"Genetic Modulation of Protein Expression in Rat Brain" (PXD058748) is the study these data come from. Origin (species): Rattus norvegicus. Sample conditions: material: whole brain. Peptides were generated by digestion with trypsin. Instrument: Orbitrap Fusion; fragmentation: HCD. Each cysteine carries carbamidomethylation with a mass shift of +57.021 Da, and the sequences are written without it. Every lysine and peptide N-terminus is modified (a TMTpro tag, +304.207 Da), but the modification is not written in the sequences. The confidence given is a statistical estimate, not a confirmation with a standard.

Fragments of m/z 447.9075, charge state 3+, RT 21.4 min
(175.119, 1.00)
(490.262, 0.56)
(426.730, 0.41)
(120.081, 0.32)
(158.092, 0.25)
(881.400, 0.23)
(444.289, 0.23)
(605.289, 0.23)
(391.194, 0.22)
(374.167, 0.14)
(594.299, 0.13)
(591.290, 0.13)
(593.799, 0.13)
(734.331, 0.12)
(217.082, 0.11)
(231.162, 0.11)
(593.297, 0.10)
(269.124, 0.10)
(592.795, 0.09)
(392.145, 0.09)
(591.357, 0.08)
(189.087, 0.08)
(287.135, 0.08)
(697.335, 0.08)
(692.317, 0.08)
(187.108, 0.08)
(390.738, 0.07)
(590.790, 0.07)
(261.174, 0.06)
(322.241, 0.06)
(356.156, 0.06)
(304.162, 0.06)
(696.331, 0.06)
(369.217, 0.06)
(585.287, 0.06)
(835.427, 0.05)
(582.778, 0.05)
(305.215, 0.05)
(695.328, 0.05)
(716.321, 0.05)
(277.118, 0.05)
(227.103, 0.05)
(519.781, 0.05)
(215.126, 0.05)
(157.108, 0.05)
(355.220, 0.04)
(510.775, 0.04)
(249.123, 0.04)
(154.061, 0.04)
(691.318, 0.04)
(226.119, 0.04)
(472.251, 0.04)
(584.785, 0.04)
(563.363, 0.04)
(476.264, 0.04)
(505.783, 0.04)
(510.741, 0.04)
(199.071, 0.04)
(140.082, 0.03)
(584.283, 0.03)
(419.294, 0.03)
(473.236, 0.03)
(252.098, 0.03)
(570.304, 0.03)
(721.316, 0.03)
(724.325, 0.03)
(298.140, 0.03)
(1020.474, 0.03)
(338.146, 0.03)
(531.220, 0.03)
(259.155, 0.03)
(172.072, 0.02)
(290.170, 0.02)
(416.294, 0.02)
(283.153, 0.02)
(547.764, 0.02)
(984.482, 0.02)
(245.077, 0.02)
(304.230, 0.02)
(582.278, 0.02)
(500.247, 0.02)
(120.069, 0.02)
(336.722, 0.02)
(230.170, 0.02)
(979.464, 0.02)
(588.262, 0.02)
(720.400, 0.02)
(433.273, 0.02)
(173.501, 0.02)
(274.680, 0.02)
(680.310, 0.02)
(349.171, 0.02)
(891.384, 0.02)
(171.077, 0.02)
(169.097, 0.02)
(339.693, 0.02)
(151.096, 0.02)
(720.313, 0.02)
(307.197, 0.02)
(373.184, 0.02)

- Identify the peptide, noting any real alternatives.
  #1 RFEDVSER, 0.99

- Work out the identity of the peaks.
  175.119 (y1); 490.262 (y4); 426.730 (b4^2); 120.081 (imm. F); 158.092 (y1-17); 881.400 (y7); 605.289 (y5); 391.194 (y3); 374.167 (y3-17); 734.331 (y6); 217.082 (int. SE); 231.162 (b1^2); 392.145 (int. FED); 591.357 (b2-17); 189.087 (int. SE-28); 287.135 (y2-17); 187.108 (int. VS); 304.162 (y2); 369.217 (b3^2); 835.427 (b4-17); 305.215 (intact tag); 716.321 (y6-18); 277.118 (int. FE); 519.781 (b6^2); 157.108 (y1-18); 510.775 (b6-18^2); 249.123 (int. FE-28); 472.251 (y4-18); 476.264 (b5^2); 199.071 (int. SE-18); 473.236 (y4-17); 245.077 (int. ED); 588.262 (y5-17); 720.400 (b3-17); 169.097 (int. VS-18); 373.184 (y3-18)

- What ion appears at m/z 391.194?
  m/z 391.194 is assigned as y3, that is, the last 3 residues (SER), charge 1+.

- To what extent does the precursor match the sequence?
  Computed m/z 447.9076, giving -0.2 ppm error.

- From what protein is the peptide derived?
  Glutathione synthetase (Gss, P46413), residues 238 to 245.